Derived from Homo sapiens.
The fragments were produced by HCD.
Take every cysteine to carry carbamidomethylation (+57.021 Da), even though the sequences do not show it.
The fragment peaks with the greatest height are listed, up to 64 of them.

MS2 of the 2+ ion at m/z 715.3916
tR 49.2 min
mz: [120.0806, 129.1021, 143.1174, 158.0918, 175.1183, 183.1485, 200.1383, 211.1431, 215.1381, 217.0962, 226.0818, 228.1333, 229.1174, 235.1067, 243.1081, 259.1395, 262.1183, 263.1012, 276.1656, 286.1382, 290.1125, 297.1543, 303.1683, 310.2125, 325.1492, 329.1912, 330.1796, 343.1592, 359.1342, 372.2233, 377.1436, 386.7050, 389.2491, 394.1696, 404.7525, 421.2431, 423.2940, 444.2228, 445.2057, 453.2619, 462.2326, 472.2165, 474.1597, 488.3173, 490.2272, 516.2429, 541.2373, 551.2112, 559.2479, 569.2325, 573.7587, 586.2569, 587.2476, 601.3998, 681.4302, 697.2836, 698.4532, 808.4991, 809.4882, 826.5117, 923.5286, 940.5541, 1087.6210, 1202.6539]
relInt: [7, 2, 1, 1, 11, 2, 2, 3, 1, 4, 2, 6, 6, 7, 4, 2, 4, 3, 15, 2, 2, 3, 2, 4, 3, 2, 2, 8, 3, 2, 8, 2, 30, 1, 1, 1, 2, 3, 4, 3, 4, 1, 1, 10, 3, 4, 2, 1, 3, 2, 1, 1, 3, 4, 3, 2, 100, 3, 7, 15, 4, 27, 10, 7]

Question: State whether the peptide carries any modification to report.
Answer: Negative.

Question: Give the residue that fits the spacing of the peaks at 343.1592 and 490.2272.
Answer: The distance between the peaks is 147.0680, which fits the residue mass of phenylalanine (F), 147.0684.

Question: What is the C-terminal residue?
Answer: Residue: arginine (R).

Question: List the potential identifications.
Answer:
1) GGIDFNQPLVITR (prob. 99%)

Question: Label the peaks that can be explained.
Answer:
- y6, 698.4532
- y3, 389.2491
- y8, 940.5541
- y2, 276.1656
- y7, 826.5117
- y1, 175.1183
- y9, 1087.6210
- y4, 488.3173
- b4, 343.1592
- internal DFN, 377.1436
- internal DF-CO, 235.1067
- y7-NH3, 809.4882
- immonium F, 120.0806
- y10, 1202.6539
- b3, 228.1333
- internal ID, 229.1174
- y8-NH3, 923.5286
- internal PLV, 310.2125
- y5, 601.3998
- a5, 462.2326
- internal FN, 262.1183
- internal NQ, 243.1081
- y6-NH3, 681.4302
- b6-NH3, 587.2476
- b5, 490.2272
- internal DF, 263.1012
- internal PL, 211.1431
- b4-H2O, 325.1492
- y7-H2O, 808.4991
- internal GID, 286.1382
- internal PLVI, 423.2940
- y2-NH3, 259.1395
- a3, 200.1383
- internal PL-CO, 183.1485
- y3-NH3, 372.2233
- y1-NH3, 158.0918
- y7-H2O 2+, 404.7525
- b6-H2O, 586.2569
- internal IT, 215.1381
- b5-H2O, 472.2165

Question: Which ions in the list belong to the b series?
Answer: b3, b4 and b5.